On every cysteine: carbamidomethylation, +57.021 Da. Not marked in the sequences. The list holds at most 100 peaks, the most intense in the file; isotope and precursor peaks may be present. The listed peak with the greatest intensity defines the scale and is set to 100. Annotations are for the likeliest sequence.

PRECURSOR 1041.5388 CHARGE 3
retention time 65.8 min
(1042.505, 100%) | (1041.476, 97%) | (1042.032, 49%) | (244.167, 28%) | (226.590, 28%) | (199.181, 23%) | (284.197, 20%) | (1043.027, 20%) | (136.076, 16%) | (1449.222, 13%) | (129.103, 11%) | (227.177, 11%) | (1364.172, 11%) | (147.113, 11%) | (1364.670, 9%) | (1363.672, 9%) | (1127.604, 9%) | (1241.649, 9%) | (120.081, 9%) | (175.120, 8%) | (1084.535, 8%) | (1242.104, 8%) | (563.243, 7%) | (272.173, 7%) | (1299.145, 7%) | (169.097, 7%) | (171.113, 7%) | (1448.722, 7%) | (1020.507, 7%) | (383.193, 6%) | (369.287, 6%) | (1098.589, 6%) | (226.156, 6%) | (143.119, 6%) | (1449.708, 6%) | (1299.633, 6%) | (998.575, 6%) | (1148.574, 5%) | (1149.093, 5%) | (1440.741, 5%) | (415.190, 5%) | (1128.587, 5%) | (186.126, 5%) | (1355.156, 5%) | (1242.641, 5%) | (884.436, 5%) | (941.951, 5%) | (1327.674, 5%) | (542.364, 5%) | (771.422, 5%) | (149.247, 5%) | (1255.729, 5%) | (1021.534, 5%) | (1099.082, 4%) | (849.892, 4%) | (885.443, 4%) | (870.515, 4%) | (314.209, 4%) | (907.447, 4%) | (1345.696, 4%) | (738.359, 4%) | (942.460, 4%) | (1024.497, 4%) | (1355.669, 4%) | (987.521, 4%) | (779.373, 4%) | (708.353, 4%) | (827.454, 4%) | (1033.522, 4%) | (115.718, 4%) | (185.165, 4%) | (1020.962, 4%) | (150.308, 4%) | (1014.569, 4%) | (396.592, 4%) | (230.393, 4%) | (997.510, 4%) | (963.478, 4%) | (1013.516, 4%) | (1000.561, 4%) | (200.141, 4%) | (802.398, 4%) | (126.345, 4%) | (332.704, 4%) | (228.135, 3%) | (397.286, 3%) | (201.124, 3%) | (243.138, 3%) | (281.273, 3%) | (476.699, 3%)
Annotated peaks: y1 = 147.113 | y2 = 244.167 | y5 = 542.364 | y7 = 771.422 | y8 = 870.515 | y9 = 998.575 | y10 = 1127.604 | y13 = 1440.741 | y21++ = 1148.574 | y23++ = 1241.649 | y24++ = 1299.145 | y25++ = 1363.672 | y27++ = 1448.722 | b2 = 227.177 | b3 = 284.197 | b4 = 397.286 | b18++ = 941.951 | y1-H2O = 129.103 | y2-H2O = 226.156 | y18-NH3++ = 997.510 | y25-NH3++ = 1355.156 | a2 = 199.181 | a4 = 369.287 | b18++ iso1 = 942.460 | y25-NH3++ iso1 = 1355.669 | y25++ iso1 = 1364.172 | y25++ iso2 = 1364.670 | y27++ iso1 = 1449.222
Proposed peptide: LLGIEDADTPSRDDLAEALEQVNDGKIPK (confidence 0.99)
PTMs: none
Calculated mass: 3121.5779 Da
Mass error: +5.3 ppm
Explained intensity: 30%
Bonds covered: 15 of 28
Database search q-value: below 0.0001
Measured neutral mass: 3121.595 Da
Stretches of unproven order: A7-D8, T9-A16, E17-A18, N23-D24, G25-I27

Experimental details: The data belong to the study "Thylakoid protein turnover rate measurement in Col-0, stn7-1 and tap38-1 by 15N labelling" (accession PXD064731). The sample was prepared from Arabidopsis thaliana. The sample: strain: Col-0; genotype: wild type; treatment: 15N metabolic labelling. The sample was digested using trypsin. Which instrument and fragmentation? Orbitrap Exploris 240 and HCD.